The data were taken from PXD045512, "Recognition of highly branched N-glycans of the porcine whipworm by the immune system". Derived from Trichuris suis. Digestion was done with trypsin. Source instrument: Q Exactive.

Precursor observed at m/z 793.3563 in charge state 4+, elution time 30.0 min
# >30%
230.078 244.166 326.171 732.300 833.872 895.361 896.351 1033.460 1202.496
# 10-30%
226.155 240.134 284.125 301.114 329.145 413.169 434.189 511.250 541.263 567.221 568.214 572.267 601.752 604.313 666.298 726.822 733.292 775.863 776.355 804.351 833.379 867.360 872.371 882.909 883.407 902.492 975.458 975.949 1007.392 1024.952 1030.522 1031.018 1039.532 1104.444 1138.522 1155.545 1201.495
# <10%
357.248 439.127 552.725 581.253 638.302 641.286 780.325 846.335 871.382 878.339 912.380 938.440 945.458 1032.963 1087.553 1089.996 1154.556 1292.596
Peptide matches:
* DNVKDC[Carbamidomethyl]YPLDGQ[Deamidated]VDVC[Carbamidomethyl]HDHGQIC[Carbamidomethyl]SLPK 15%
* DNVKDC[Carbamidomethyl]YPLDGQVDVC[Carbamidomethyl]HDHGQ[Deamidated]IC[Carbamidomethyl]SLPK 10%
* another sequence or form 75%
The peaks do not settle the modification site.
Neutral mass: 3169.396 Da
Peaks accounted for, assuming the first:
ion	m/z
y2	244.166
b7	895.361
b2	230.078
y18 2+	1033.460
PLD internal	326.171
b10-H2O	1202.496
b6	732.300
y17 2+	975.949
KDC[Carbamidomethyl]Y internal	567.221
y9	1039.532
y2-H2O	226.155
y14 2+	833.379
b5	572.267
b3	329.145
y5	604.313
y18-NH3 2+	1024.952
a7	867.360
y13 2+	775.863
y20 2+	1138.522
y15 2+	882.909
b10-H2O 2+	601.752
b7-NH3	878.339
DC[Carbamidomethyl]Y internal	439.127
y19 2+	1089.996
y16-H2O 2+	938.440
y3	357.248
y10	1154.556